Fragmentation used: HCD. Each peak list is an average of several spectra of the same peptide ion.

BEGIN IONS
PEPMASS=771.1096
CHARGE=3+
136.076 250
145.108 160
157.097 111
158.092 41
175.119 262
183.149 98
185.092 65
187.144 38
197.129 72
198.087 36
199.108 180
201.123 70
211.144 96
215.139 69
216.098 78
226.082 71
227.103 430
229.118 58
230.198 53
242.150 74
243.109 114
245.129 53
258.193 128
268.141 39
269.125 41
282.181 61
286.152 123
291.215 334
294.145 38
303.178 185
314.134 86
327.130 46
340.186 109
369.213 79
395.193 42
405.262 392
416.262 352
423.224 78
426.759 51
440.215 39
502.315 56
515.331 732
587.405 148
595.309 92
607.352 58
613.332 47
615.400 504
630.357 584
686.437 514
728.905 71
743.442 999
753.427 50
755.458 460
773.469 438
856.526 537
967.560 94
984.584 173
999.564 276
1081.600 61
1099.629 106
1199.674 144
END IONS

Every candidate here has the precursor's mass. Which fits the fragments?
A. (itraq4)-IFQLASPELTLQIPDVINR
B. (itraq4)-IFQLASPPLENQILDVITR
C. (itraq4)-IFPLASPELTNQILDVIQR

It is C, (itraq4)-IFPLASPELTNQILDVIQR. Compare the matched b and y ions: 3 for A, 3 for B and 16 for C.

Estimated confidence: 0.99
Interpreted peaks: intact tag = 145.11, internal SP-CO = 157.10, y1-NH3 = 158.09, y1 = 175.12, internal PL-CO = 183.15, internal SP = 185.09, internal LT-CO = 187.14, internal LT-H2O = 197.13, internal TN-H2O = 198.09, internal PE-CO = 199.11, internal LD-CO = 201.12, internal PL = 211.14, internal LT = 215.14, internal TN = 216.10, internal PE = 227.10, internal LD = 229.12, a1 = 230.20, internal QI = 242.15, internal NQ = 243.11, internal FP = 245.13, b1 = 258.19, internal PLA = 282.18, y2-NH3 = 286.15, y2 = 303.18, internal SPE = 314.13, internal PEL = 340.19, internal PLAS = 369.21, b2 = 405.26, y3 = 416.26, b3 = 502.32, y4 = 515.33, a4 = 587.41, internal PLASPE = 595.31, y5-NH3 = 613.33, b4 = 615.40, y5 = 630.36, b5 = 686.44, y6 = 743.44, b6-H2O = 755.46, b6 = 773.47, y7 = 856.53, y8-NH3 = 967.56, y8 = 984.58, b8 = 999.56, y9-NH3 = 1081.60, y10 = 1199.67